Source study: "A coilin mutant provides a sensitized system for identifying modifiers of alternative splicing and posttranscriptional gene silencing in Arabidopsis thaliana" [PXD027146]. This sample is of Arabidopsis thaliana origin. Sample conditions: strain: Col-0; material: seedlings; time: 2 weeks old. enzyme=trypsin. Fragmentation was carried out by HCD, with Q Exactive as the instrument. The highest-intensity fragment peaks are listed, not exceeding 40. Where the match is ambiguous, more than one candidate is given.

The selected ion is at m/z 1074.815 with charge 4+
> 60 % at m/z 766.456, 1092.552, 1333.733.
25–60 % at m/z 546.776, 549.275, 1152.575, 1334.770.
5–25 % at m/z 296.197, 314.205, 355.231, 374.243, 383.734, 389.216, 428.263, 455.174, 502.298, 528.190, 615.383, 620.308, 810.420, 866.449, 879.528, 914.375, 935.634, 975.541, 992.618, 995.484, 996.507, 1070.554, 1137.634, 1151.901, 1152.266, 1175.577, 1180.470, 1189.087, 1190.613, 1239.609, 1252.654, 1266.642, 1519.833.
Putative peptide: LFIQIIDPADEDKFDFDPLDVTKTWPEDILPLQPVGR
How sure: 90%
Other candidates: n/a
Elemental formula: C200H303N45O60
Matched intensity: 43%
Bond coverage: 11 of 36
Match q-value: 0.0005
Neutral mass: 4295.231 Da
Stretches of unproven order: L1-I3, I6-D7, P8-D17, P18-T24, P26-D28, P31-Q33, P34-R37
Assignments:
355.231 → int. IQI
374.243 → b3
383.734 → y7^2
389.216 → int. FIQ
428.263 → y4
502.298 → b4
528.190 → int. PADED
615.383 → b5
766.456 → y7
879.528 → y8
992.618 → y9
1070.554 → precursor-17^4
1137.634 → y20^2
1151.901 → y30^3
1333.733 → y12
1519.833 → y13